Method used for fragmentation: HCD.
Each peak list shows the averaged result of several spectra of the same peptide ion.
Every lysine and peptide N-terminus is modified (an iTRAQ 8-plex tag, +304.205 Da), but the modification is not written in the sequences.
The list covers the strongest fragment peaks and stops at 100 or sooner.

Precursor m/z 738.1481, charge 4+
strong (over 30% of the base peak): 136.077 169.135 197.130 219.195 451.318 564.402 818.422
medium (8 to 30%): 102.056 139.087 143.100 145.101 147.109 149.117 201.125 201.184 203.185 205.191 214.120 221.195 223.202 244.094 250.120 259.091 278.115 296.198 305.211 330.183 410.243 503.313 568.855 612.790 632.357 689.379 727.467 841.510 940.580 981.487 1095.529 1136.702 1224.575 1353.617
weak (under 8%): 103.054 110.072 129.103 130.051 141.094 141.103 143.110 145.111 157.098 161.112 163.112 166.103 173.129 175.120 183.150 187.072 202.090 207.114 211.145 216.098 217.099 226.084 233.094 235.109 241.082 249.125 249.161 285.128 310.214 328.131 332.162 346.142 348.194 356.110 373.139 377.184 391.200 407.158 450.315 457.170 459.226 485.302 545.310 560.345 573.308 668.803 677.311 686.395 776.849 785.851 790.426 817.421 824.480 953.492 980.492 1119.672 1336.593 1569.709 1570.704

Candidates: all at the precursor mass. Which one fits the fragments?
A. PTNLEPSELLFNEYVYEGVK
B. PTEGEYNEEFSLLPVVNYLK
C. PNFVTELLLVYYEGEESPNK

Option B, PTEGEYNEEFSLLPVVNYLK.

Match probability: 0.99
Annotation: 451.32 y1, 564.40 y2, 727.47 y3, 841.51 y4, 940.58 y5, 1136.70 y7, 568.86 y7 2+, 503.31 b2, 632.36 b3, 689.38 b4, 818.42 b5, 981.49 b6, 1095.53 b7, 1224.58 b8, 1353.62 b9, 824.48 y4-NH3, 1119.67 y7-NH3, 560.35 y7-NH3 2+, 485.30 b2-H2O, 1336.59 b9-NH3, 1569.71 b11-H2O, 790.43 a5, 953.49 a6, 169.14 int. PV-CO, 173.13 int. SL-CO, 183.15 int. LP-CO, 187.07 int. EG, 197.13 int. PV, 201.13 int. SL, 207.11 int. FS-CO, 211.15 int. LP, 214.12 int. VN, 216.10 int. NE-CO, 217.10 int. FS-H2O, 226.08 int. NE-H2O, 235.11 int. FS, 241.08 int. EE-H2O, 244.09 int. NE, 250.12 int. YN-CO, 259.09 int. EE, 278.12 int. YN, 296.20 int. PVV, 310.21 int. LPV, 330.18 int. FSL-H2O, 348.19 int. FSL, 373.14 int. NEE, 377.18 int. VNY, 391.20 int. NYL, 407.16 int. EYN, 410.24 int. PVVN, 573.31 int. PVVNY, 686.40 int. PVVNYL, 102.06 immonium E, 136.08 immonium Y, 305.21 tag ion, 1570.70 b11-H2O iso1